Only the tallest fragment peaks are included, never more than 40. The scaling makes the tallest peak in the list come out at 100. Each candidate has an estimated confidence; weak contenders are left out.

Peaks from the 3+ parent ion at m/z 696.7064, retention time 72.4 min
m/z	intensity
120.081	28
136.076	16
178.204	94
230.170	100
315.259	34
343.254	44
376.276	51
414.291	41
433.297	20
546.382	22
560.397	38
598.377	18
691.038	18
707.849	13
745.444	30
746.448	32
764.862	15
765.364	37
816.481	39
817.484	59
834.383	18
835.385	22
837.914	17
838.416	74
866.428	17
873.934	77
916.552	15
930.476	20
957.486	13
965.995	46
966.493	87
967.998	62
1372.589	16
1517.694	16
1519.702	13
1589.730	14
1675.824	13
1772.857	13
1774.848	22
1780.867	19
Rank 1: (+229.16)-IAPSFAVESMEDALK(+229.16) and a sodium ion in place of a proton (+21.982 Da), position not fixed by the fragments (confidence 0.90)
Species: Mus musculus | Measured neutral mass: 2087.097 Da
Identified fragments: 376.28 is y1 +K(+229.16), 560.40 is y3 +AL, 957.49 is y6 +ME(+21.98)D, 837.91 is y13 2+, 343.25 is b1 +(+229.16)-I, 414.29 is b2 +A, 598.38 is b4 +PS, 745.44 is b5 +F, 816.48 is b6 +A, 315.26 is a1, 691.04 is prec-NH3 3+, 120.08 is F immonium, 230.17 is intact tag

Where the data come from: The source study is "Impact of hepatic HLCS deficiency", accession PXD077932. Organism(s): Mus musculus. Conditions of this sample: run type: fraction series; material: liver; genotype: Hlcs floxed; time: 24 h fasted; tmt mix: eGFP-injected control and iCre-injected Hlcs liver knockout; fraction: 5. The protease used was trypsin. MS/MS on Orbitrap Fusion Lumos, fragmentation by HCD.